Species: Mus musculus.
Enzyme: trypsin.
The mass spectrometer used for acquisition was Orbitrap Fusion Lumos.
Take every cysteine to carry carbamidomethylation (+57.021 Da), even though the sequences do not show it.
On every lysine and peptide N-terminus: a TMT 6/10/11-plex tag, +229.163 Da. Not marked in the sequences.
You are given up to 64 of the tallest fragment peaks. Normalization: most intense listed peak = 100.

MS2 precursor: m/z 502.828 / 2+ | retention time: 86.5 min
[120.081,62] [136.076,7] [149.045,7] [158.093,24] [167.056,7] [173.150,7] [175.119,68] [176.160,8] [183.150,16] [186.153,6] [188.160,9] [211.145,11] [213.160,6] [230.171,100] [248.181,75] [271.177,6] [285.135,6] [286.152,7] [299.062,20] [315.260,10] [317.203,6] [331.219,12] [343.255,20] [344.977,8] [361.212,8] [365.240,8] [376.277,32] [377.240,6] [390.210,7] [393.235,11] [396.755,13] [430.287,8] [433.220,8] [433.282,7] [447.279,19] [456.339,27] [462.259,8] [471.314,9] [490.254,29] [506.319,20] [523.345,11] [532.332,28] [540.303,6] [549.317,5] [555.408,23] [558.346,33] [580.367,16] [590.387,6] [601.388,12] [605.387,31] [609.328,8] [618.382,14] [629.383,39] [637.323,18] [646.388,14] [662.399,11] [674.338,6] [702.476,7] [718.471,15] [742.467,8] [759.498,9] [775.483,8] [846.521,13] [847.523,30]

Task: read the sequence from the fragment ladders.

Precursor m/z 502.828, charge 2+, neutral mass 1003.641 Da.

For the y series, read from the C-terminus and start from water plus a proton (19.018):
y1 175.119: +156.101 = R
y(n) 549.317: +374.198 = an unassigned stretch
y(n) 662.399: +113.082 = L/I
Whole peptide (MH+) minus the last y ion: 342.25 = L/I with the terminal +229.16

We read the b series from the N-terminus, starting from a proton (1.007):
b1 343.255: +342.248 = L/I with the terminal +229.16
b2 456.339: +113.084 = L/I
b3 555.408: +99.069 = V
b4 702.476: +147.068 = F
b5 759.498: +57.022 = G
(MH+ - H2O) less the final b ion: 227.14 = maybe A + R, or L/I + N, or Q + V; order not shown

The complement of y 175.119 lies 71.04 from b 759.498: A

So the match is LLVFGAR, and its mass works out to 1003.638 Da. These steps cannot tell L from I.

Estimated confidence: 98%
Peak annotations: y1 at 175.12 | y5 at 549.32 | y6 at 662.40 | b1 at 343.26 | b2 at 456.34 | b3 at 555.41 | b4 at 702.48 | b5 at 759.50 | y1-NH3 at 158.09 | y3-NH3 at 286.15 | y4-NH3 at 433.22 | a1 at 315.26 | imm. F at 120.08 | whole tag at 230.17